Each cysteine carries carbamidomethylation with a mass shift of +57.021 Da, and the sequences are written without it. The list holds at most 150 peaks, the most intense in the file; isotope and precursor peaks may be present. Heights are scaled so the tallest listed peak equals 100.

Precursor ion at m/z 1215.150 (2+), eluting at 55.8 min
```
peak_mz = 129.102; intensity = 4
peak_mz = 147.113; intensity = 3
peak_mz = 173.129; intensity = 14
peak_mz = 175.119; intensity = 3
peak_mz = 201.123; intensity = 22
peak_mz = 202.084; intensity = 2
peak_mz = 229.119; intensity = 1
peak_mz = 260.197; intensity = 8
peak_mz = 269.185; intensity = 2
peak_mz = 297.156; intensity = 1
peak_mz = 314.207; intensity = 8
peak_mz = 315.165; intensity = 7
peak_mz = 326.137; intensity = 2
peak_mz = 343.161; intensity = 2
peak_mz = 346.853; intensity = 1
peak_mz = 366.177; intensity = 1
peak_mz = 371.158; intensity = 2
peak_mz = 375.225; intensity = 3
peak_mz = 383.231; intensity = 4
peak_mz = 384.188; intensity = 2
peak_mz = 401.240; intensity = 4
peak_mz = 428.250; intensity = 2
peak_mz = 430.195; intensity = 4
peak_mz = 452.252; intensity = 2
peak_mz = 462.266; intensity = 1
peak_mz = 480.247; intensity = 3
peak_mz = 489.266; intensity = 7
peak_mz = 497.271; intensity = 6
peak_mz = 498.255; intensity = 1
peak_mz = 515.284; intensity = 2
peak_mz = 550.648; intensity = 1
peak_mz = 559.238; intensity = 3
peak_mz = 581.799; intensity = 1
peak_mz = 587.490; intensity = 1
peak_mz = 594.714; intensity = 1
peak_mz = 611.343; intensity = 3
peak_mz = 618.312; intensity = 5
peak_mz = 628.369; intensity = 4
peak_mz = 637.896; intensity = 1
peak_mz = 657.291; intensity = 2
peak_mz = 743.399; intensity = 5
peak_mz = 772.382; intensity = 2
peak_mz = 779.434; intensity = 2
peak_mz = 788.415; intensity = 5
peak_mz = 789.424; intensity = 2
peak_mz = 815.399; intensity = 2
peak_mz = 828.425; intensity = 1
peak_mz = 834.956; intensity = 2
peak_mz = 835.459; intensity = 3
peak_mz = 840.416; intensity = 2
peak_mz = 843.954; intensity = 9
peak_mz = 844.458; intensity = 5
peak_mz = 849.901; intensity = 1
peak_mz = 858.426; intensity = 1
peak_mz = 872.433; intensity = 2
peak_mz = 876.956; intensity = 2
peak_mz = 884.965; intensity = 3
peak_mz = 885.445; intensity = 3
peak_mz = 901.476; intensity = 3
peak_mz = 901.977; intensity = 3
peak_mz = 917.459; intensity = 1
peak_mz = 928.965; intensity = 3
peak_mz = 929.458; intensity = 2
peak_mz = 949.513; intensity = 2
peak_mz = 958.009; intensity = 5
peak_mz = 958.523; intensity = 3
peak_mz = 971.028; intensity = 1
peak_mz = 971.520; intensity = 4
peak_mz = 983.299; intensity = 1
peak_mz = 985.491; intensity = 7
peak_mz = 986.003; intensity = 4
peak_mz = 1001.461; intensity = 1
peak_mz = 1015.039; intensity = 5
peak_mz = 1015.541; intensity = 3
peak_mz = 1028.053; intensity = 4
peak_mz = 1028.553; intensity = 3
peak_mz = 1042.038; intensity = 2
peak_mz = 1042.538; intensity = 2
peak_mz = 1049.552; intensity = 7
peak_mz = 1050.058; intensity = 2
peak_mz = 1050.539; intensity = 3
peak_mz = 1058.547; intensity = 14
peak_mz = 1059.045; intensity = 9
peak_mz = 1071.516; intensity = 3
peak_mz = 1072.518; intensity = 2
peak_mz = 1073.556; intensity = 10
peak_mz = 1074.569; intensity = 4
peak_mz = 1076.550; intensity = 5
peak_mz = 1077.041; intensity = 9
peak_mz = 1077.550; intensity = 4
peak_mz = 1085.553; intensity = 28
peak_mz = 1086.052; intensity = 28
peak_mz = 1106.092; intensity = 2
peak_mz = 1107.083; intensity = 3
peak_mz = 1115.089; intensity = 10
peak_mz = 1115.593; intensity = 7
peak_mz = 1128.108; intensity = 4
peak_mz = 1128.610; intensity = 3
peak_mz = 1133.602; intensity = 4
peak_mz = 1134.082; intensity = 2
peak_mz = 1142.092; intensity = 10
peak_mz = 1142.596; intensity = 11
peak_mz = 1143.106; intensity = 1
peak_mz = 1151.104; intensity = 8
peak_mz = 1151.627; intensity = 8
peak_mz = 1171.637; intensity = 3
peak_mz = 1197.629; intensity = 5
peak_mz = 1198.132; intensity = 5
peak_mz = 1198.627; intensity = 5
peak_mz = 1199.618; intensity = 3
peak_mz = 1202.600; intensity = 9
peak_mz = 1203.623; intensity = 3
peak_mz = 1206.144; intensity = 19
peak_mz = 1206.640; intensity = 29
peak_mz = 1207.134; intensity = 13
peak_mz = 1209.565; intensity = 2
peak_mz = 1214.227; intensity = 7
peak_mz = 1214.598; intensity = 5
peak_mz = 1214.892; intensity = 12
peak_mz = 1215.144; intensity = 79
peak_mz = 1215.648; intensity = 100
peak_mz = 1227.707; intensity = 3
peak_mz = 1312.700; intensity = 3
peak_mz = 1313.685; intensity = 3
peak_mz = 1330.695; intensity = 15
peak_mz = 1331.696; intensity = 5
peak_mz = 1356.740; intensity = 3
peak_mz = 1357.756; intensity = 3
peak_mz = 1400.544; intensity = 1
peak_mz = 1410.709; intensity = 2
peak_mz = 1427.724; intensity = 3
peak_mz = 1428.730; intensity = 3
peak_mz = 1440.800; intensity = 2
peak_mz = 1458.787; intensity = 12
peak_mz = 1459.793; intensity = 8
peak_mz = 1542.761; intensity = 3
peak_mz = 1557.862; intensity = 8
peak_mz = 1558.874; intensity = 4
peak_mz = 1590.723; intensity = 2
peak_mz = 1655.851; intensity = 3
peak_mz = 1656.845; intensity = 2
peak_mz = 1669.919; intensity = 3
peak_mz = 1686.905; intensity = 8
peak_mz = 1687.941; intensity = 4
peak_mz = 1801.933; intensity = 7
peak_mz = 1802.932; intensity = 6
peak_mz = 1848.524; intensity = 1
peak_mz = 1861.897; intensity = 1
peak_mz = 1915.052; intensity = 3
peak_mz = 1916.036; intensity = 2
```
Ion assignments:
147.113: y1 +K
260.197: y2 +L
375.225: y3 +D
489.266: y4 +N
618.312: y5 +E
788.415: y7 +GL
917.459: y8 +E
1073.556: y9 +R
1202.600: y10 +E
1330.695: y11 +K
1458.787: y12 +K
1557.862: y13 +V
779.434: y13^2
1686.905: y14 +E
843.954: y14^2
1801.933: y15 +D
901.476: y15^2
958.009: y16^2 +L
1015.039: y17^2 +N
1058.547: y18^2 +S
1115.089: y19^2 +L
1171.637: y20^2 +L
201.123: b2 +SL
314.207: b3 +L
401.240: b4 +S
515.284: b5 +N
628.369: b6 +L
743.399: b7 +D
872.433: b8 +E
971.520: b9 +V
1227.707: b11 +KK
1356.740: b12 +E
971.028: b17^2
1028.053: b18^2 +N
1085.553: b19^2 +D
1142.092: b20^2 +L
129.102: y1-H2O
1312.700: y11-H2O
1313.685: y11-NH3
1440.800: y12-H2O
834.956: y14-H2O^2
949.513: y16-NH3^2
1049.552: y18-H2O^2
1106.092: y19-H2O^2
383.231: b4-H2O
497.271: b5-H2O
498.255: b5-NH3
611.343: b6-NH3
1076.550: b19-H2O^2
1077.041: b19-NH3^2
1133.602: b20-NH3^2
173.129: a2
1206.144: precursor-H2O^2
1215.144: precursor^2
202.084: int SN
229.119: int LD
297.156: int LSN-H2O
315.165: int LSN
343.161: int NLD
428.250: int LLSN
430.195: int SNLD
789.424: y7 13C
835.459: y14-H2O^2 13C
844.458: y14^2 13C
901.977: y15^2 13C
1015.541: y17^2 13C
1028.553: b18^2 13C
1050.058: y18-H2O^2 13C
1059.045: y18^2 13C
1074.569: y9 13C
1077.550: b19-NH3^2 13C
1086.052: b19^2 13C
1115.593: y19^2 13C
1142.596: b20^2 13C
1143.106: b20^2 13C2
1206.640: precursor-H2O^2 13C
1207.134: precursor-H2O^2 13C2
1215.648: precursor^2 13C
1331.696: y11 13C
1459.793: y12 13C
1558.874: y13 13C
1802.932: y15 13C
Candidates:
1. SLLSNLDEVKKEREGLENDLK (confidence 99%)
Theoretical neutral mass: 2428.2809 Da | Share of listed intensity explained: 78% | Neutral mass: 2428.285 Da

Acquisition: Source species: Homo sapiens. Recorded for this sample: clinical group: histologically normal; time: fetal; material: ovary; extract: basic reversed-phase peptide fractionation; method: basic reversed-phase fractionation, LTQ Orbitrap Elite; fraction: 07. Enzyme: trypsin. Ions fragmented via HCD.